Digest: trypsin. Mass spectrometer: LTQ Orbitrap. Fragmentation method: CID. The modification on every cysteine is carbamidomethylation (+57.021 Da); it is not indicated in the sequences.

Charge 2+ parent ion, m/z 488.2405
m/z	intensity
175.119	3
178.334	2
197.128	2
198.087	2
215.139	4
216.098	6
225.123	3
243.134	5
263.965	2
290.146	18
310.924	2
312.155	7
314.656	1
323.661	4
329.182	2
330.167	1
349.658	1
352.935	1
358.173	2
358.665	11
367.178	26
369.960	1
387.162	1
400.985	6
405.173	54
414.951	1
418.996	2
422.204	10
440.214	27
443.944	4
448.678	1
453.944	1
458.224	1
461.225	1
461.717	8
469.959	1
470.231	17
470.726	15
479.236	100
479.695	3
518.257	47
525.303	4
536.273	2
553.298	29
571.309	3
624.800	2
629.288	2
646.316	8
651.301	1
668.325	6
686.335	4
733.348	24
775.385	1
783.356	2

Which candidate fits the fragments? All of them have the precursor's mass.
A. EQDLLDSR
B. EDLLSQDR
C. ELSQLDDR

Option C: ELSQLDDR.

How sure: 99%
Fragment matches: p-H2O^2+ = 479.24; y(3) = 405.17; y(4) = 518.26; b(5)-H2O = 553.30; b(4)-H2O = 440.21; y(6)^2+ = 367.18; y(6) = 733.35; y(2) = 290.15; y(6)-NH3^2+ = 358.67; y(5) = 646.32; b(3)-H2O = 312.16; b(6)-H2O = 668.33; internal SQ = 216.10; b(2) = 243.13; a(2) = 215.14; y(5)^2+ = 323.66; b(6) = 686.34; b(2)-H2O = 225.12; b(5) = 571.31; y(1) = 175.12; internal SQ-H2O = 198.09; internal LSQ = 329.18; y(5)-NH3 = 629.29; y(6)-H2O^2+ = 358.17; b(7)-H2O = 783.36; b(4) = 458.22; y(5)-H2O^2+ = 314.66; b(3) = 330.17; y(3)-H2O = 387.16